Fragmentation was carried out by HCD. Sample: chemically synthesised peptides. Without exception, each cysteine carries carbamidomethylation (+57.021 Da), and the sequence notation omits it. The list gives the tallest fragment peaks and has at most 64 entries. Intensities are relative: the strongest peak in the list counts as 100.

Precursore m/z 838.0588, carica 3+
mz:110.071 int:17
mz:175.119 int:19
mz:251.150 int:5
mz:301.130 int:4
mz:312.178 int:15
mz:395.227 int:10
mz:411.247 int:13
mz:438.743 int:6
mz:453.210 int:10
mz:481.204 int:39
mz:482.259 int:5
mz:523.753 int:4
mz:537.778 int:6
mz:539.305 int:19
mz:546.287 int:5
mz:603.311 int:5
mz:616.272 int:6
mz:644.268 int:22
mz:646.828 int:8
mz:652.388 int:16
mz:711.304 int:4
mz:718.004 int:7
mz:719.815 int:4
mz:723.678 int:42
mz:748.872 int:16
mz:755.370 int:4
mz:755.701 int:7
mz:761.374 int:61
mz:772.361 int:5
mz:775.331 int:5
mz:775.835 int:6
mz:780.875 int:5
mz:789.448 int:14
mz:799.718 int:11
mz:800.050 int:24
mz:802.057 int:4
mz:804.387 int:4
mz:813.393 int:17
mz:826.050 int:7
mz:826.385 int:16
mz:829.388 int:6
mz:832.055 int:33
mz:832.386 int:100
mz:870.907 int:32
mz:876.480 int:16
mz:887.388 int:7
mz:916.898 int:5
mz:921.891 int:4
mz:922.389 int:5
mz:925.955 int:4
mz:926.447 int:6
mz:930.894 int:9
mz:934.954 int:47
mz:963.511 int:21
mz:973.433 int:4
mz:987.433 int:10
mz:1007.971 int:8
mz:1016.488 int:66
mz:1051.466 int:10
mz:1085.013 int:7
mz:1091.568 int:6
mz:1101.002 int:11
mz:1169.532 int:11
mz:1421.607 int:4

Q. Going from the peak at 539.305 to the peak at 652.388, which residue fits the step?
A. The gap equals 113.083 and corresponds to leucine or isoleucine (L/I), which has a residue mass of 113.084.

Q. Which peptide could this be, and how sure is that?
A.
1. DDLHYKDEGFSNQSSHLQVHR (prob. 0.99)

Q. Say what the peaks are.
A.
m/z 175.119: y1
m/z 312.178: y2
m/z 411.247: y3
m/z 539.305: y4
m/z 652.388: y5
m/z 789.448: y6
m/z 395.227: y6²⁺
m/z 876.480: y7
m/z 438.743: y7²⁺
m/z 963.511: y8
m/z 482.259: y8²⁺
m/z 1091.568: y9
m/z 546.287: y9²⁺
m/z 603.311: y10²⁺
m/z 646.828: y11²⁺
m/z 748.872: y13²⁺
m/z 813.393: y14²⁺
m/z 870.907: y15²⁺
m/z 934.954: y16²⁺
m/z 1016.488: y17²⁺
m/z 1085.013: y18²⁺
m/z 723.678: y18³⁺
m/z 761.374: y19³⁺
m/z 799.718: y20³⁺
m/z 481.204: b4
m/z 644.268: b5
m/z 772.361: b6
m/z 887.388: b7
m/z 1421.607: b12
m/z 711.304: b12²⁺
m/z 775.331: b13²⁺
m/z 930.894: b16²⁺
m/z 987.433: b17²⁺
m/z 1051.466: b18²⁺
m/z 1101.002: b19²⁺
m/z 1169.532: b20²⁺
m/z 537.778: y9-NH3²⁺
m/z 804.387: y14-H2O²⁺
m/z 925.955: y16-H2O²⁺
m/z 926.447: y16-NH3²⁺
m/z 1007.971: y17-NH3²⁺
m/z 921.891: b16-H2O²⁺
m/z 453.210: a4
m/z 616.272: a5
m/z 832.055: precursor-H2O³⁺
m/z 832.386: precursor-NH3³⁺
m/z 251.150: internal LH
m/z 301.130: internal HY
m/z 110.071: immonium H
m/z 775.835: b13²⁺+i
m/z 800.050: y20³⁺+i
m/z 922.389: b16-H2O²⁺+i